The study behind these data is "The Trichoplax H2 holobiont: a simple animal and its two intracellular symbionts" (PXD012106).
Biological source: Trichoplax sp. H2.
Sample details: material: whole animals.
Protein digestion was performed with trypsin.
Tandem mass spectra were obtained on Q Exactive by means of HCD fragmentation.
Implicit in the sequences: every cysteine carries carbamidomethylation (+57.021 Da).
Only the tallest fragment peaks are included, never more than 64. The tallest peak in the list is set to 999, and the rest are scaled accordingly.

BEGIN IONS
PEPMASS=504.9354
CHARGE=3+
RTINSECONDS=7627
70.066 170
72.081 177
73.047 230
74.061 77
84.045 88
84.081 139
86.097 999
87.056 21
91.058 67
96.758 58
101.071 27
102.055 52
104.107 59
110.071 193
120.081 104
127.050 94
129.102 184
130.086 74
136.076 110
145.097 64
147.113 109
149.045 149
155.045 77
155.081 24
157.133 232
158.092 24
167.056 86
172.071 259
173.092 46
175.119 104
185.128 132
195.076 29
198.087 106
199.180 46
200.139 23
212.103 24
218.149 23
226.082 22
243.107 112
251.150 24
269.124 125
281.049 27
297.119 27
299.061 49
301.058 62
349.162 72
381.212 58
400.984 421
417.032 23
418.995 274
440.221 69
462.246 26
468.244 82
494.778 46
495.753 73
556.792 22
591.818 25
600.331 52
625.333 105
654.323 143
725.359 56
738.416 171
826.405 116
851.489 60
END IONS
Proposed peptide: GNAAPNHIITFTTR - 0.99
Mods: none
Formula: C66H105N21O20
Calculated monoisotopic mass: 1511.7845 Da
Precursor mass error: -0.1 ppm
Share of listed intensity explained: 40%
Bond coverage: 8 of 13
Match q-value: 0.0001
Protein: Uncharacterized protein (TRIADDRAFT_60571, B3S8K5)
Precursor neutral mass: 1511.784 Da
Identified fragments: 175.119 is y1; 625.333 is y5; 738.416 is y6; 851.489 is y7; 494.778 is y8²⁺; 600.331 is y10²⁺; 172.071 is b2; 243.107 is b3; 158.092 is y1-NH3; 591.818 is y10-NH3²⁺; 155.045 is b2-NH3; 226.082 is b3-NH3; 297.119 is b4-NH3; 349.162 is internal-PNH; 462.246 is internal-PNHI; 70.066 is immonium P; 74.061 is immonium T; 86.097 is immonium L/I; 87.056 is immonium N; 110.071 is immonium H; 120.081 is immonium F
Another precursor seems to contribute: LATAWSYAK/2 at m/z 505.77, with 147.113 is y1; 185.128 is b2; 218.149 is y2; 381.212 is y3; 468.244 is y4; 654.323 is y5; 725.359 is y6; 826.405 is y7